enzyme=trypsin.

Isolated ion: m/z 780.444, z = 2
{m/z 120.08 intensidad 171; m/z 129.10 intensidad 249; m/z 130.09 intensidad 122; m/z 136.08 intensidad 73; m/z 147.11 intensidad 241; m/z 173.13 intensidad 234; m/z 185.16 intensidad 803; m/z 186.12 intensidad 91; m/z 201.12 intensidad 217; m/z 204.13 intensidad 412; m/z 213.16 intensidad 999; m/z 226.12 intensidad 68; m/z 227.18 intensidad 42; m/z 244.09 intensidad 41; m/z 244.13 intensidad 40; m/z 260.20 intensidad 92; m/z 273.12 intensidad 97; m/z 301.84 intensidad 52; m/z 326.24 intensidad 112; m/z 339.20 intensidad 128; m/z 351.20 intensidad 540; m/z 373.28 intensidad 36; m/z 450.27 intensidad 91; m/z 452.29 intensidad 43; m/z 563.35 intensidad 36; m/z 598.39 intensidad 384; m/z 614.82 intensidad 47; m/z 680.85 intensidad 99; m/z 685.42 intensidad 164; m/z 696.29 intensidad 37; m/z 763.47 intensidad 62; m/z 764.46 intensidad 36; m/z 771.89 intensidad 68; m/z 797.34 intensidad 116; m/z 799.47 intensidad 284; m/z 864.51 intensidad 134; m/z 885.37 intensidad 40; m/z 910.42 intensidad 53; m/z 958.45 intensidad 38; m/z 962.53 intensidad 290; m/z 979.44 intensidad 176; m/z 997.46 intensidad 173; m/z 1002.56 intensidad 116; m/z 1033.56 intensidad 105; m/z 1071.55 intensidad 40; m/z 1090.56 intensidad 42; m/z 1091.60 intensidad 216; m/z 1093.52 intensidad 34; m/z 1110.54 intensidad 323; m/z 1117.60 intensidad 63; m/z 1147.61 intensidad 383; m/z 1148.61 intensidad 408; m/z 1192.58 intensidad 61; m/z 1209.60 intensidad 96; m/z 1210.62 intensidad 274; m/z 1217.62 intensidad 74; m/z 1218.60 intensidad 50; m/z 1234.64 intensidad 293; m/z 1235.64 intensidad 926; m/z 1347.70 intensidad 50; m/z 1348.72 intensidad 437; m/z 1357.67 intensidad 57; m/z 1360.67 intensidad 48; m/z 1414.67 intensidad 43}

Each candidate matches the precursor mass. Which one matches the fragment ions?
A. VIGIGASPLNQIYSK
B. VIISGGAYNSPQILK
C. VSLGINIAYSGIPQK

Answer B: VIISGGAYNSPQILK. Matching the b and y ions to the spectrum gives 4 for A, 13 for B and 1 for C.

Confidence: secure, 99%
Assignments:
ion	m/z
y_1-H2O	129.10
y_1-NH3	130.09
Y immonium	136.08
y_1	147.11
int IS-CO	173.13
a_2	185.16
int IS	201.12
b_2	213.16
int PQ	226.12
int II	227.18
y_2	260.20
int SGGA	273.12
b_3	326.24
int PQI	339.20
y_3	373.28
b_5-H2O	452.29
y_5	598.39
y_6	685.42
y_7	799.47
y_8	962.53
y_9	1033.56
y_11	1147.61
y_11 isotope	1148.61
y_12-NH3	1217.62
y_12	1234.64
y_13	1347.70